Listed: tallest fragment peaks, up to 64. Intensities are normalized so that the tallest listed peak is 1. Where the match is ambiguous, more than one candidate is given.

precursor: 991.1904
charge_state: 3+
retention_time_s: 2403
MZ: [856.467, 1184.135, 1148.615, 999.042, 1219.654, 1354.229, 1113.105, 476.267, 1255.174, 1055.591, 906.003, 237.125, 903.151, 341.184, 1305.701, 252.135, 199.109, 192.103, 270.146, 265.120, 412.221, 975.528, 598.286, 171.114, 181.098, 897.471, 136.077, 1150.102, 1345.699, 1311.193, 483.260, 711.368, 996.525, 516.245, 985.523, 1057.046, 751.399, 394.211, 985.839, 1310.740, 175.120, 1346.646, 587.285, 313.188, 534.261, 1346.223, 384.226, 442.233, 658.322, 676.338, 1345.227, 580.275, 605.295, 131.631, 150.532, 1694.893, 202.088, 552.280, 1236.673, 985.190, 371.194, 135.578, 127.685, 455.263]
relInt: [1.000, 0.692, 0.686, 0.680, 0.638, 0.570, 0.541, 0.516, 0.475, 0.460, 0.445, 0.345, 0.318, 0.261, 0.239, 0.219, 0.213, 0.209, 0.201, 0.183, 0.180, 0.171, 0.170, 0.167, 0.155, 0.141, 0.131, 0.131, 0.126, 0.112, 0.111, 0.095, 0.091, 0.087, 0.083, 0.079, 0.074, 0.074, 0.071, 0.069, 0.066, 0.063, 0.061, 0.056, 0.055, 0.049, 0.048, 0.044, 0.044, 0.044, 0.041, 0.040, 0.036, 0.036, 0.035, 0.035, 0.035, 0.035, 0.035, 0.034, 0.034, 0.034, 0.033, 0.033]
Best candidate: YTPTAAAADLWVPIRPGTDTALVDGMIR, probability 0.99
Mods: none
Elemental formula: C133H211N35O40S
Theoretical neutral mass: 2970.5273 Da
Precursor error: +7.4 ppm
Matched intensity: 85%
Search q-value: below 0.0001
Protein: Dimethyl sulfoxide reductase DmsA (DEACI_1722, A0A8S0WHC7)
Location: 270-297
Species: Acididesulfobacillus acetoxydans
Precursor neutral mass: 2970.549 Da
Order not fixed by the main ion series: Y1-T2, P13-I14, P16-D19, T20-D24, G25-I27
Identified fragments:
* 175.12 = y1+
* 476.27 = y4+
* 975.53 = y9+
* 1345.70 = y13+
* 751.40 = y14++
* 856.47 = y16++
* 906.00 = y17++
* 999.04 = y18++
* 1055.59 = y19++
* 1113.11 = y20++
* 1148.62 = y21++
* 1184.14 = y22++
* 1219.65 = y23++
* 1255.17 = y24++
* 1305.70 = y25++
* 1354.23 = y26++
* 903.15 = y26+++
* 265.12 = b2+
* 534.26 = b5+
* 605.30 = b6+
* 676.34 = b7+
* 1694.89 = y16-NH3+
* 1345.23 = y26-H2O++
* 516.25 = b5-H2O+
* 587.29 = b6-H2O+
* 658.32 = b7-H2O+
* 237.13 = a2+
* 985.19 = p-H2O+++
* 985.52 = p-NH3+++
* 171.11 = internal TP-CO
* 181.10 = internal TP-H2O
* 199.11 = internal TP
* 252.14 = internal PTA-H2O
* 270.15 = internal PTA
* 341.18 = internal PTAA
* 371.19 = internal TPTA
* 412.22 = internal PTAAA
* 483.26 = internal PTAAAA
* 136.08 = Y immonium

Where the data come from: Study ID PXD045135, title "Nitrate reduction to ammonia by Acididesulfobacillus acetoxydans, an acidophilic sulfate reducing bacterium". The biological source of the sample is Acididesulfobacillus acetoxydans. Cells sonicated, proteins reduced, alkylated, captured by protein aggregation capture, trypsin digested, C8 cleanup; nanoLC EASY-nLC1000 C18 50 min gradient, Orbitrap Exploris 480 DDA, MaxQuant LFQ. Experimental condition: strain: DSM 29876; material: cells; medium: anoxic basal medium with glycerol and yeast extract; time: mid-exponential phase; treatment: nitrate as electron acceptor (20 mM nitrate). The proteins underwent trypsin digestion. Spectra were acquired by HCD fragmentation; the instrument was Orbitrap Exploris 480.